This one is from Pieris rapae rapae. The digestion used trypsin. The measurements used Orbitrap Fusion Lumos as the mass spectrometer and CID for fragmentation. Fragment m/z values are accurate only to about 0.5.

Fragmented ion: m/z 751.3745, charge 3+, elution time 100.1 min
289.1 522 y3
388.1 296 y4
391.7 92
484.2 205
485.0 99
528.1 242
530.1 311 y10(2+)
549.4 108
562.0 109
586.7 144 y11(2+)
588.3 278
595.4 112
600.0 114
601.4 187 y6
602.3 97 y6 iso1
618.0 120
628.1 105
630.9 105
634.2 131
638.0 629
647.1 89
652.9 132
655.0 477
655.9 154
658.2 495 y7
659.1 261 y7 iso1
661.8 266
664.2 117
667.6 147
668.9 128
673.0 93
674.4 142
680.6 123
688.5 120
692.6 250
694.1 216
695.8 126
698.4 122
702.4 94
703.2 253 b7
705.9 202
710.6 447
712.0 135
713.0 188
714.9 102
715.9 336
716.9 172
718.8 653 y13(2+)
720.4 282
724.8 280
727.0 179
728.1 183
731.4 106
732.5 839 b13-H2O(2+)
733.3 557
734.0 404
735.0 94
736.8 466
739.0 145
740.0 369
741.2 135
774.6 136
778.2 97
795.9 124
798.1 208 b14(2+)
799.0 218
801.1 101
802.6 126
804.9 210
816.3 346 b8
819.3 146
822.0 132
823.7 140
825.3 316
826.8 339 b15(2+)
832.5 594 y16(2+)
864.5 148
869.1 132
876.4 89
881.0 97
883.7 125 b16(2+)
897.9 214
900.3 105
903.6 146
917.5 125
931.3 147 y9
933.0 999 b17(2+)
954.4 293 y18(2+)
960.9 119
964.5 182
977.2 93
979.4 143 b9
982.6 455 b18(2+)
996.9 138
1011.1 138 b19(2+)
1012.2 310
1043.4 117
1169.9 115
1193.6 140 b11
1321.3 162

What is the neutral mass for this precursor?
2251.102 Da, the result of (m/z minus 1.00728) times 3.

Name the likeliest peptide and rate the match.
ETNPFGGLYTLQC(+57.02)LGNVVGGR, 99%

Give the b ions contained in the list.
b7, b8, b9, b11, b14, b15, b16, b17, b18 and b19.